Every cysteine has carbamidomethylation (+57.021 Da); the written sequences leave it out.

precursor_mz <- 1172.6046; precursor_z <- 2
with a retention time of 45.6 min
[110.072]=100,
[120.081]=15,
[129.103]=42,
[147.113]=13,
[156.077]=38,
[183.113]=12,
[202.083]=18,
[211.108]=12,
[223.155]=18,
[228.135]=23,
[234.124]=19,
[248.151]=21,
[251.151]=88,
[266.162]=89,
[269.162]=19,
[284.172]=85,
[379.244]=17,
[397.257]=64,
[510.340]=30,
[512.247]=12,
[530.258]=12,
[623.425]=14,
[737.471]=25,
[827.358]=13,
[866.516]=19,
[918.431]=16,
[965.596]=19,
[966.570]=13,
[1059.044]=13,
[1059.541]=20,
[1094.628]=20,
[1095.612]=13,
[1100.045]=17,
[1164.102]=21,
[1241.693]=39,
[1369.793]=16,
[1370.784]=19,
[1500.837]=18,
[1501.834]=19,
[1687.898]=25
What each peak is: 110.072 (imm(H)); 266.162 (y2-18); 251.151 (internal LH); 284.172 (y2); 397.257 (y3); 129.103 (y1-18); 1241.693 (y10); 510.340 (y4); 737.471 (y6); 228.135 (b2); 1164.102 (prec-17^2); 1094.628 (y9); 1059.541 (y18^2 13C); 1501.834 (y12 13C); 866.516 (y7); 1500.837 (y12); 202.083 (internal NS); 223.155 (internal LH-28); 379.244 (y3-18); 1369.793 (y11); 120.081 (imm(F)); 623.425 (y5); 827.358 (b8-17); 147.113 (y1); 1059.044 (y18^2); 530.258 (b5); 512.247 (b5-18); 211.108 (b2-17)
Best hit: LNSNTQGEMKFEVENLILHK
Probability correct: 99%
Theoretical neutral mass: 2343.1893 Da; Source protein: Urokinase-type plasminogen activator (PLAU, P00749); Measured neutral mass: 2343.195 Da; Order not fixed by the main ion series: L1-N2, S3-T5, Q6-E8, E12-V13

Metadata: Sample organism: Homo sapiens. Enzyme: trypsin. For these spectra the fragmentation method was HCD.